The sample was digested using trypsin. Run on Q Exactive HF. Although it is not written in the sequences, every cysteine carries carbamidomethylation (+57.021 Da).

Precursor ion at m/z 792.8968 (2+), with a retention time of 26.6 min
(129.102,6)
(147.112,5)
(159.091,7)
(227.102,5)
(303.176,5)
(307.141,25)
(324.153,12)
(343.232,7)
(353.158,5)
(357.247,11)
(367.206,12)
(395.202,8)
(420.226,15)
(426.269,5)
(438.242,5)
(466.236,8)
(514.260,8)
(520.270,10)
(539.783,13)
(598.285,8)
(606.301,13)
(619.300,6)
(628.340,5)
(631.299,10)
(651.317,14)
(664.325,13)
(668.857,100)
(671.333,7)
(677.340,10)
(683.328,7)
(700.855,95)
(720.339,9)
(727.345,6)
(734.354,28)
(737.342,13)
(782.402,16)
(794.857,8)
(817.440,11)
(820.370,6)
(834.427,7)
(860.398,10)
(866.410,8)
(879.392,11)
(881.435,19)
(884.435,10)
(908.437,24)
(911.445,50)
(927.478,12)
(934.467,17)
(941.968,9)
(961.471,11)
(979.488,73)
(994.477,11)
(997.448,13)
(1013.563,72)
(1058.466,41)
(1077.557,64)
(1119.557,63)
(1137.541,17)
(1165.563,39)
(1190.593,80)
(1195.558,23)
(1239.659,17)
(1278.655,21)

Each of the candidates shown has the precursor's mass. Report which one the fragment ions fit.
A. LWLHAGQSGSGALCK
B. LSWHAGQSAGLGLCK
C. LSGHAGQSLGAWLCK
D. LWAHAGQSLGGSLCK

Final answer: C, LSGHAGQSLGAWLCK.

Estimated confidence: 99%
Ion assignments: 147.112 is y1 +K, 307.141 is y2 +C, 420.226 is y3 +L, 606.301 is y4 +W, 677.340 is y5 +A, 734.354 is y6 +G, 934.467 is y8 +SL, 1119.557 is y10 +GQ, 1190.593 is y11 +A, 664.325 is y12^2 +H, 395.202 is b4, 466.236 is b5 +A, 651.317 is b7 +GQ, 979.488 is b11, 1165.563 is b12 +W, 1278.655 is b13 +L, 129.102 is y1-H2O, 727.345 is y14-H2O^2, 720.339 is b8-H2O, 961.471 is b11-H2O, 367.206 is a4, 438.242 is a5, 159.091 is imm. W